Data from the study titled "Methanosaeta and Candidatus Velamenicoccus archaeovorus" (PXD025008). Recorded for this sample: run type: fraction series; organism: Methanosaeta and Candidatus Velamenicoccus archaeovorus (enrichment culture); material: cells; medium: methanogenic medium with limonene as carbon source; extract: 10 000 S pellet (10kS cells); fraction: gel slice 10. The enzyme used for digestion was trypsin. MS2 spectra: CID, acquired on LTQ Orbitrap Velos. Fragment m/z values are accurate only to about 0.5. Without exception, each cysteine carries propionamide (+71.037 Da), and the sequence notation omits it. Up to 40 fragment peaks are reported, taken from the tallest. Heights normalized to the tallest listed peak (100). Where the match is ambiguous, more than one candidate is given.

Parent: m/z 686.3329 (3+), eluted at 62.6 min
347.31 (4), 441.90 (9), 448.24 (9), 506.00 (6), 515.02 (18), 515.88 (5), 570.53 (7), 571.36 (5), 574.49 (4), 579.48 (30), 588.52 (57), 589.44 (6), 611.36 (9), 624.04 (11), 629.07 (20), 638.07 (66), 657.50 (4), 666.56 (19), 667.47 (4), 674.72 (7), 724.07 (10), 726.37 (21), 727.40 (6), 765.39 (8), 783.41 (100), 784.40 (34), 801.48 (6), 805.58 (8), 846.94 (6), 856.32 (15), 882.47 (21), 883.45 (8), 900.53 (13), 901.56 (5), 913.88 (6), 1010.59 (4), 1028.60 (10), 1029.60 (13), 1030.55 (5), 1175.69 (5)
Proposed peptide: ETVKEDVVQFVGDYTDGR
Conf.: 99%
PTMs: none | Precursor error: +1.0 ppm | Intensity explained: 90% | Bonds covered: 9 of 17 | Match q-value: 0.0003 | Measured neutral mass: 2055.977 Da | Order not shown by the fragments: E1-V7, D16-R18
Labelled peaks:
y3	347.31
y4	448.24
y5	611.36
y6	726.37
y7	783.41
y8	882.47
y9	1029.60
y10++	579.48
b7	801.48
b8	900.53
b9	1028.60
b9++	515.02
b10	1175.69
b10++	588.52
b11++	638.07
b12++	666.56
b13++	724.07
b14++	805.58
b15++	856.32
y7-H2O	765.39
b9-H2O	1010.59
b9-H2O++	506.00
b12-H2O++	657.50
b15-H2O++	846.94
y8++ or b8-H2O++	441.90
y11++ or b11-H2O++	629.07
y6 M+1	727.40
y7 M+1	784.40
b8 M+1	901.56
y9 M+1	1030.55